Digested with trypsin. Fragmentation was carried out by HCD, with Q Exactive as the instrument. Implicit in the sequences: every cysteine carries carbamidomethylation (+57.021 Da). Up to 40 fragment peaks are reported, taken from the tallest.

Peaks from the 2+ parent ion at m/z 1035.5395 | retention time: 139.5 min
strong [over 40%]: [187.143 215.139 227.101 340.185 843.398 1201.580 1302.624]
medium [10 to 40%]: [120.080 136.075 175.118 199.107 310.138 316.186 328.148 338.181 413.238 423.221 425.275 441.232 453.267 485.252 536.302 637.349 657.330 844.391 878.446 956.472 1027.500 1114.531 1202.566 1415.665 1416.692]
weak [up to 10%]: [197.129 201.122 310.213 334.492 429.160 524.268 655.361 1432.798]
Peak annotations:
  175.12 y1 +R
  338.18 y2 +Y
  485.25 y3 +F
  657.33 y5 +TA
  843.40 y7 +GE
  956.47 y8 +L
  1027.50 y9 +A
  1114.53 y10 +S
  1201.58 y11 +S
  1302.62 y12 +T
  215.14 b2 +TL
  316.19 b3 +T
  413.24 b4 +P
  655.36 b6 +EL
  197.13 b2-18
  524.27 b5-18
  637.35 b6-18
  187.14 a2
  199.11 internal TP
  227.10 internal PE
  310.14 internal TPE-18
  328.15 internal TPE
  340.19 internal PEL
  441.23 internal LTPE
  453.27 internal PELL
  120.08 imm(F)
  136.08 imm(Y)
Match: TLTPELLTSSALGETAFYR
Confidence: very strong
PTMs: none
Elemental formula: C93H148N22O31
Monoisotopic mass: 2069.0681 Da
Explained intensity: 81%
Bond coverage: 14 of 18
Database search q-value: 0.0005
Residues whose order the peaks leave open: T1-L2, E5-L6, G13-E14, T15-A16